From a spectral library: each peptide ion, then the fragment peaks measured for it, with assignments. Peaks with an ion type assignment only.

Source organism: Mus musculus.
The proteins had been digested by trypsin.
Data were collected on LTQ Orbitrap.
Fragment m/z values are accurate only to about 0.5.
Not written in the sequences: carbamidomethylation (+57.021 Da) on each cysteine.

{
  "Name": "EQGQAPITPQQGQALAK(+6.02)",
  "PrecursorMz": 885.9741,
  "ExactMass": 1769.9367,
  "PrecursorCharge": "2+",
  "ms2": [[1257.61, 999, "y12"], [1047.49, 600, "y10"], [946.53, 569, "y9"], [496.23, 456, "b5-H2O"], [1258.69, 220, "y12 13C"], [1328.59, 145, "y13"], [825.35, 129, "b8"], [629.49, 122, "y12++"], [724.30, 113, "b7"], [706.25, 99, "b7-H2O"], [757.46, 94, "y15++"], [807.32, 87, "b8-H2O"], [1048.64, 86, "y10 13C"], [664.94, 85, "y13++"], [947.53, 80, "y9 13C"], [514.20, 65, "b5"], [497.31, 54, "b5-H2O 13C"], [826.41, 35, "b8 13C"], [1329.60, 35, "y13 13C"], [1618.67, 34, "b16"], [593.21, 25, "b6-H2O"], [1547.64, 23, "b15"], [1178.44, 20, "b11"], [1416.69, 14, "b14-H2O"], [1548.73, 13, "b15 13C"]]
}
P(correct): 0.99

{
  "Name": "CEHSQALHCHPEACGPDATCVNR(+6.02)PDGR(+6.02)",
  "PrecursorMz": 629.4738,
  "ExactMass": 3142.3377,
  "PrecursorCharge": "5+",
  "ms2": [[713.98, 999, "y13++"], [685.37, 556, "y12++ or a6"], [562.23, 499, "b9++"], [829.37, 485, "y15++"], [888.14, 401, "b15++"], [238.15, 337, "y2"], [794.00, 289, "y14++"], [744.01, 250, "b12++"], [493.44, 169, "y8++"], [859.60, 166, "b14++"], [514.31, 129, "b4"], [826.29, 101, "b7"], [994.17, 99, "b17++"]]
}
P(correct): 0.99